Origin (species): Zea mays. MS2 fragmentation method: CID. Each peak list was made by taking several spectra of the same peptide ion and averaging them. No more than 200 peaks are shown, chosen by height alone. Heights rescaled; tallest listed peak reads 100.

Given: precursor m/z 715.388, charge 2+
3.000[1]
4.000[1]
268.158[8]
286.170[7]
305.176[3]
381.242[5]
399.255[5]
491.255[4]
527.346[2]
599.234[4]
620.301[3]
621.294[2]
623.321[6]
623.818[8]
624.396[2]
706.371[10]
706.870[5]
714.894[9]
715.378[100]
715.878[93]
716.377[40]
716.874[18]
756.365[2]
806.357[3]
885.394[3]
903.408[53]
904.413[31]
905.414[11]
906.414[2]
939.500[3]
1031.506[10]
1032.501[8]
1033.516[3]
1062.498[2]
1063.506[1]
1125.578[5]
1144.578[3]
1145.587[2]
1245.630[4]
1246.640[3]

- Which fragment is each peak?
  y3 305.176, y4 491.255, y5 620.301, y7 806.357, y8 903.408, y9 1031.506, y10 1144.578, y11 1245.630, y11(2+) 623.321, b3 286.170, b4 399.255, b5 527.346, b6 624.396, b9 939.500, b10 1125.578, y8-H2O 885.394, b3-H2O 268.158, b4-H2O 381.242, precursor-H2O(2+) 706.371, precursor(2+) 715.378, internal-PGEEW 599.234, y5 iso1 621.294, y11(2+) iso1 623.818, precursor-H2O(2+) iso1 706.870, precursor(2+) iso1 715.878, precursor(2+) iso2 716.377, precursor(2+) iso3 716.874, y8 iso1 904.413, y8 iso2 905.414, y8 iso3 906.414, y9 iso1 1032.501, y9 iso2 1033.516, y10 iso1 1145.587, y11 iso1 1246.640

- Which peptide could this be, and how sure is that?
  - AITLKPGEEWTGK | confident

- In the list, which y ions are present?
  y3, y4, y5, y7, y8, y9, y10 and y11.